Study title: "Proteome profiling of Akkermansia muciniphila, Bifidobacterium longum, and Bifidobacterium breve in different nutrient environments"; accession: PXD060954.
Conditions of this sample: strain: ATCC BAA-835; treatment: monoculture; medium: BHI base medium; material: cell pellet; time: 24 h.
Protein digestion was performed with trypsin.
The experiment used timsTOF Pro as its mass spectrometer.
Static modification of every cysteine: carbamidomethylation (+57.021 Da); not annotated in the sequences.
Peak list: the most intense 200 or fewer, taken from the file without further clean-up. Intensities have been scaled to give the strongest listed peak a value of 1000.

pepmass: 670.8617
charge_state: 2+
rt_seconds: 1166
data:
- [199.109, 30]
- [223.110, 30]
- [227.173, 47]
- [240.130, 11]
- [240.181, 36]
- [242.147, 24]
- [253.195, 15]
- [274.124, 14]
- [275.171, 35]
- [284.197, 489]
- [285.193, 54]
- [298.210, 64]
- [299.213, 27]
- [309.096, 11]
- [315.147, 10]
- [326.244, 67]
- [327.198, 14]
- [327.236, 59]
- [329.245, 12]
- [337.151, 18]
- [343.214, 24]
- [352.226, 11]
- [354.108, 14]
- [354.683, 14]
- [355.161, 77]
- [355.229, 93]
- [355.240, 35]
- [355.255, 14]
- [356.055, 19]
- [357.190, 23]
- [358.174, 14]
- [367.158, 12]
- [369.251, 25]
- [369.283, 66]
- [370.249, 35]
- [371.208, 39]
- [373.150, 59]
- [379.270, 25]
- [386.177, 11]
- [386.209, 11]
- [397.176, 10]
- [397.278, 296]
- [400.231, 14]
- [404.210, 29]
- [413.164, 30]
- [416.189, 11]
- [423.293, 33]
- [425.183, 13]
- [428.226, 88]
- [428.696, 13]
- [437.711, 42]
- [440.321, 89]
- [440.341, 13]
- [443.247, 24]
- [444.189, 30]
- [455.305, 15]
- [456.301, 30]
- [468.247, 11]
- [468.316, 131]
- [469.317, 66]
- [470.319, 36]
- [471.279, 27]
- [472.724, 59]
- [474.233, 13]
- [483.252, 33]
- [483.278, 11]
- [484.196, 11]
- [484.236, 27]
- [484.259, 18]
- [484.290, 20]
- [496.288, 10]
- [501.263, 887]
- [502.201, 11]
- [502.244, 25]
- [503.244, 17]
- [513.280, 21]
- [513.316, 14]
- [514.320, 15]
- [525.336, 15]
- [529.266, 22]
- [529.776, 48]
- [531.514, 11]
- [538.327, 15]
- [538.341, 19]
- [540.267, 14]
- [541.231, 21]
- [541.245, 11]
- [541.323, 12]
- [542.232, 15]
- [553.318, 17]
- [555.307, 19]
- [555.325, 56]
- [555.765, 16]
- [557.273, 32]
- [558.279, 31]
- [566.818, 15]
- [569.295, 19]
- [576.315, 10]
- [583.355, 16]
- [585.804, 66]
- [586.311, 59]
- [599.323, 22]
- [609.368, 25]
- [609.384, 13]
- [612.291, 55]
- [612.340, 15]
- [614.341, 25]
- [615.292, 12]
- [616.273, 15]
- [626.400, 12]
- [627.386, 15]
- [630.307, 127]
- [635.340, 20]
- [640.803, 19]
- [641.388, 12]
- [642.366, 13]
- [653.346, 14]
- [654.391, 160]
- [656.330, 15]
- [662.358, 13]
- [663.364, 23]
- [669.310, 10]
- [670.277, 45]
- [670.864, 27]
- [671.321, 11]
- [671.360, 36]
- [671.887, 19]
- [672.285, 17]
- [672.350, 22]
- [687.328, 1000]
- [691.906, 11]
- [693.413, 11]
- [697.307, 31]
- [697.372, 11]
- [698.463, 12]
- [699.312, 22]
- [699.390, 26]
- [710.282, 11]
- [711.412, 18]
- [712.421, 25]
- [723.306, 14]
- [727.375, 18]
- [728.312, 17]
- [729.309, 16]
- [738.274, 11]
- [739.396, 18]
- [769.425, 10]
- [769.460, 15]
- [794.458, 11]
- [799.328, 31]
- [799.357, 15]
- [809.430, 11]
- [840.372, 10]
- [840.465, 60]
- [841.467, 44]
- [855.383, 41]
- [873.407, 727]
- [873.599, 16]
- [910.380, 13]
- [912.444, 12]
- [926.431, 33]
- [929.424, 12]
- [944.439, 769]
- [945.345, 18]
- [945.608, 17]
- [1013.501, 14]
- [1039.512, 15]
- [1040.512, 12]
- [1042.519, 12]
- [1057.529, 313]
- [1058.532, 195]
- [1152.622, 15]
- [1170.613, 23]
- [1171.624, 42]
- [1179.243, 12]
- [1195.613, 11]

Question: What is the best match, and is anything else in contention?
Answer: AVLLAWGEPEQK - confident

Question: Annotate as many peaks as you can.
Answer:
int. LL 227.173
y2 275.171
b3 284.197
int. LLA 298.210
int. LLA isotope 299.213
int. VLL 326.244
int. PEQ-H2O 337.151
int. PEQ 355.161
a4 369.283
int. LAW 371.208
int. WGE 373.150
b4-H2O 379.270
y3-H2O 386.209
b4 397.278
y3 404.210
int. GEPE 413.164
int. LAWG 428.226
y7-NH3 2+ 428.696
a5 440.321
b5 468.316
b5 isotope 469.317
b5 2nd isotope 470.319
y8 2+ 472.724
y4-H2O 483.252
y4-NH3 484.236
int. LLAW 484.290
y4 501.263
y9 2+ 529.266
y10 2+ 585.804
y10 2+ isotope 586.311
y5-H2O 612.291
a6 626.400
y5 630.307
y11 2+ 635.340
b6 654.391
p-NH3 2+ 662.358
p 2+ 670.864
p 2+ isotope 671.360
y6 687.328
b7-H2O 693.413
b7 711.412
b8 840.465
b8 isotope 841.467
y7-H2O 855.383
y7 873.407
y8-H2O 926.431
y8 944.439
y9-H2O 1039.512
y9-H2O isotope 1040.512
y9 1057.529
y9 isotope 1058.532
y10 1170.613

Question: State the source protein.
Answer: Lipoprotein (Amuc_0897, B2UQJ5), residues 60 to 71.

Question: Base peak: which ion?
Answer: The peak at m/z 687.328 comes from y6, that is, the last 6 residues (GEPEQK), charge 1+.